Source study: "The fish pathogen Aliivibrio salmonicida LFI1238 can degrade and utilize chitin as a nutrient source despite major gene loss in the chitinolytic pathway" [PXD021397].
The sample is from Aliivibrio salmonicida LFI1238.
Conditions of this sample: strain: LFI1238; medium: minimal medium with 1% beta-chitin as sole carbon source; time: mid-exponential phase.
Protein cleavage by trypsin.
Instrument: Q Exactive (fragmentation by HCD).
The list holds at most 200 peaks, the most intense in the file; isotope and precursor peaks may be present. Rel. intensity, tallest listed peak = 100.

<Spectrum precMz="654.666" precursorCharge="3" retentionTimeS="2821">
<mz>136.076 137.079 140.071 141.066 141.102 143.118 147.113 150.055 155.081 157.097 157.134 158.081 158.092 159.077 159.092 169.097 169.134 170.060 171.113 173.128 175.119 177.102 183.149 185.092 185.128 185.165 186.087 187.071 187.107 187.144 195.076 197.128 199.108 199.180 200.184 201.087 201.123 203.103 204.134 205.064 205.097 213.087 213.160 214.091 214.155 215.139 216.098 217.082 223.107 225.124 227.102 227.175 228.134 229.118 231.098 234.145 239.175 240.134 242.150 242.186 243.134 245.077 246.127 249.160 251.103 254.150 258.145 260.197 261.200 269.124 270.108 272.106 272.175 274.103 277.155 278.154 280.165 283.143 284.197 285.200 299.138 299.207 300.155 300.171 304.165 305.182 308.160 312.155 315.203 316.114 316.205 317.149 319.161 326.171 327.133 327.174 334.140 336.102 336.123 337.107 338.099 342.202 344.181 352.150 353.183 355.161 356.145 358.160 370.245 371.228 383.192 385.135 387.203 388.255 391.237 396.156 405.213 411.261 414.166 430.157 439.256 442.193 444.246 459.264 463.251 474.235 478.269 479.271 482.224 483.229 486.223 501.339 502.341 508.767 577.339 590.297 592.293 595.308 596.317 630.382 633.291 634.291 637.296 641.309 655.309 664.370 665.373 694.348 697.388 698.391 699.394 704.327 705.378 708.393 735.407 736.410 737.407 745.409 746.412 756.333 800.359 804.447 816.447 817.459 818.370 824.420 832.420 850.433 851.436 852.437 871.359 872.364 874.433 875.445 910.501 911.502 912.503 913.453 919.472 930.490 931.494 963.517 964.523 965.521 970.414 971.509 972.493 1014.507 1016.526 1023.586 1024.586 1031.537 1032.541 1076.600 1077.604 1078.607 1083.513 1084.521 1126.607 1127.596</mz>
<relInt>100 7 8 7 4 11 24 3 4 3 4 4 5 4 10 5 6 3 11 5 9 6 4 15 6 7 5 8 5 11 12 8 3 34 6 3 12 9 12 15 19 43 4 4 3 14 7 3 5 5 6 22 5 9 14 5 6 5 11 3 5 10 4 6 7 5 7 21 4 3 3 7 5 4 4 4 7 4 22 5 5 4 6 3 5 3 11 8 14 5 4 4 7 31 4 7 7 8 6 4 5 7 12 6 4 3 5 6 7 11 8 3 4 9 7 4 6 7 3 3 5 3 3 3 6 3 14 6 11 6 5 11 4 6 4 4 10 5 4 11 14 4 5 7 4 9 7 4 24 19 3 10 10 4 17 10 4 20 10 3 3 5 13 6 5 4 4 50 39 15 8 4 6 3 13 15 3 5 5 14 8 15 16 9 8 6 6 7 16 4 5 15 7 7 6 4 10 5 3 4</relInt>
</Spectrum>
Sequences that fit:
1. FGVTSYYLTNADELQIK	99%
PTMs: none
Calculated mass: 1960.9782 Da
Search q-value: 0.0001
From protein: Glutamate synthase [NADPH] large chain (gltB, B6EKZ4)
Protein positions: 946-962
Precursor neutral mass: 1960.976 Da
Order not fixed by the main ion series: F1-G2, S5-Y7
Annotation: 136.076: Y immonium | 137.079: Y immonium iso1 | 147.113: y1 | 177.102: a2 | 205.097: b2 | 240.134: int(GVT-18) | 242.186: y2-18 | 258.145: int(GVT) | 260.197: y2 | 261.200: y2 iso1 | 304.165: b3 | 316.114: int(ADE) | 334.140: int(TSY-18) | 352.150: int(TSY) | 358.160: int(DEL) | 370.245: y3-18 | 371.228: y3-17 | 387.203: b4-18 | 388.255: y3 | 396.156: int(SYY-18) | 405.213: b4 | 414.166: int(SYY) | 430.157: int(NADE) | 474.235: b5-18 | 486.223: int(DELQ) | 501.339: y4 | 502.341: y4 iso1 | 630.382: y5 | 637.296: b6-18 | 745.409: y6 | 746.412: y6 iso1 | 800.359: b7-18 | 816.447: y7 | 818.370: b7 | 913.453: b8-18 | 930.490: y8 | 931.494: y8 iso1 | 1031.537: y9 | 1032.541: y9 iso1 | 1126.607: y10-18 | 1127.596: y10-17
Apparently also in the isolation window: ETLIDASVSMLK, charge 2, m/z 653.85; its peaks: 231.098: b2 | 344.181: b3 | 391.237: y3 | 478.269: y4 | 577.339: y5 | 664.370: y6 | 735.407: y7 | 850.433: y8 | 963.517: y9 | 1076.600: y10